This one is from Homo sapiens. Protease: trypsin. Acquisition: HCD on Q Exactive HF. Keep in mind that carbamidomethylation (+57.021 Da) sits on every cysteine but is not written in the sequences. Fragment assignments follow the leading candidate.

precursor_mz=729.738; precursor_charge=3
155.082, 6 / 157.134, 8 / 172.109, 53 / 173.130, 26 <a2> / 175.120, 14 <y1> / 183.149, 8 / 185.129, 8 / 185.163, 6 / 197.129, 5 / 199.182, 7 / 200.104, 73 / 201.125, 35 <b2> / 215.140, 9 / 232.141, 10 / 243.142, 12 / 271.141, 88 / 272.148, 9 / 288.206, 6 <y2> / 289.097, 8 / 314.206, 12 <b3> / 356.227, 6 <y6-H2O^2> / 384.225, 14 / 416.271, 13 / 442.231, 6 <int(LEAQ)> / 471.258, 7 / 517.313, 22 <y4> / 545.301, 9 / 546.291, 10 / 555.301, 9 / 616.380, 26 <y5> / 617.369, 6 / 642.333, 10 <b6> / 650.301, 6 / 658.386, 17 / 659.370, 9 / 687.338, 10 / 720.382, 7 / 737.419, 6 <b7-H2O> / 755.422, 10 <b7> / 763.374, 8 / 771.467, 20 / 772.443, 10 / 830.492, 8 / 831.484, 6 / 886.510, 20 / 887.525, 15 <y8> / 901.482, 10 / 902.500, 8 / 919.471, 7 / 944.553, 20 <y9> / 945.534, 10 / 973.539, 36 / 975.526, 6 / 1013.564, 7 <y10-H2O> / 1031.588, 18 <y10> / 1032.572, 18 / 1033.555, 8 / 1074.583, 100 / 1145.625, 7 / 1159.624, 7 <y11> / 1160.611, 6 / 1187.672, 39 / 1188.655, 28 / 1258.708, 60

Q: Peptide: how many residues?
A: It contains 20 residues.

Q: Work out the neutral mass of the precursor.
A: 2186.192 Da, the result of (m/z minus 1.00728) times 3.

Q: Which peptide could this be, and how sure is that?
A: {"SLLEAQLLCQSGGTLVTQLR": 0.99}

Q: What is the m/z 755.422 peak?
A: It is b7 at m/z 755.422: the first 7 residues (SLLEAQL), charge 1+.

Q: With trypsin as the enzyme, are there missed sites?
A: Missed sites: 0.